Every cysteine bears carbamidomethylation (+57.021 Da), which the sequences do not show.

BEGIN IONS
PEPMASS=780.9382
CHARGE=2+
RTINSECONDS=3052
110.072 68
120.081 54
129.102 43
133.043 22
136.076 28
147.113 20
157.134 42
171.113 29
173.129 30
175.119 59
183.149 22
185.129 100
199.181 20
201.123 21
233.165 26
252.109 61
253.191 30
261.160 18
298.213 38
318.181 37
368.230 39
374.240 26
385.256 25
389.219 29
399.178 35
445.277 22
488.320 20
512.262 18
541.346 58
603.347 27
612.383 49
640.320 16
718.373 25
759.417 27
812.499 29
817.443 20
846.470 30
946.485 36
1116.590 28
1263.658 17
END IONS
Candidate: LAIFGIEVDSAANLK (99%)
Modified residues: none | Chemical formula: C71H117N17O22 | Calculated mass: 1559.8559 Da | Precursor mass error: +3.8 ppm | Intensity explained: 42% | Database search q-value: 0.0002 | Protein: Acetate kinase (ackA, A0A191W4S3) | Precursor neutral mass: 1559.862 Da | Stretches of unproven order: L1-A2, G5-I6, S10-A11, N13-L14
Interpreted peaks: y1 at 147.113 | y3 at 374.240 | y6 at 603.347 | y7 at 718.373 | y8 at 817.443 | y9 at 946.485 | y12 at 1263.658 | b2 at 185.129 | b3 at 298.213 | b4 at 445.277 | b11 at 1116.590 | y1-H2O at 129.102 | a2 at 157.134 | IFG internal at 318.181 | AIFG internal at 389.219 | imm F at 120.081

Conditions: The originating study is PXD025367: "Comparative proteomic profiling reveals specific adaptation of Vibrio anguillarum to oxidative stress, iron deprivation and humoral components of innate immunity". Sample species: Vibrio anguillarum. The study examines how the fish pathogen Vibrio anguillarum adapts its proteome to conditions mimicking vibriosis: growth phase, oxidative stress, iron limitation and exposure to salmon serum (complement). Cell pellets and secretomes were profiled by label-free proteomics. Cultures in LB with 2% salt (LBs20) at 25°C harvested at several OD600 values or grown in M9va with salmon serum; pellet and secretome separated, bead homogenization, TCA precipitation, trypsin digestion, nanoLC-MS/MS on Ultimate 3000 with Q Exactive. The peptides come from proteins digested with trypsin. The fragmentation method was HCD, and the measurements were made on Q Exactive.